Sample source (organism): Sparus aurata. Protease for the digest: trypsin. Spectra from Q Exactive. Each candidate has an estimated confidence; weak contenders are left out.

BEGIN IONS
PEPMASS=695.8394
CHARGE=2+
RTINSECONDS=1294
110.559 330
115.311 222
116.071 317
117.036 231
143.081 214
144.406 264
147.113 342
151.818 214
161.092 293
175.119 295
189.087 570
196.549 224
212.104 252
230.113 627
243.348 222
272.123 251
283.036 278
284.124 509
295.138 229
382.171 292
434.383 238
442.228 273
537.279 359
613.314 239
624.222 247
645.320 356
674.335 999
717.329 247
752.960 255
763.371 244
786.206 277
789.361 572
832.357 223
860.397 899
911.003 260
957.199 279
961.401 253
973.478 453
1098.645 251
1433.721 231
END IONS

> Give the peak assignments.
674.335 -> y5 | 860.397 -> y7 | 789.361 -> y6 | 189.087 -> b2 | 973.478 -> y8 | 537.279 -> y4 | 175.119 -> y1 | 161.092 -> a2 | 272.123 -> b3-H2O | 717.329 -> b7

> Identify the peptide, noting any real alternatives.
* STTQIADHAYQR (99%)

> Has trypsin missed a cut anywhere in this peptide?
No missed cleavages.

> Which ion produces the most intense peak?
That's y5 at m/z 674.335, in other words the last 5 residues (HAYQR), charge 1+.

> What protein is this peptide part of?
Exocyst complex component Sec8 (EXOC4, A0A671Z1S1), residues 320 to 331.

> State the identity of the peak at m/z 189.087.
The peak at m/z 189.087 comes from b2, that is, the first 2 residues (ST), charge 1+.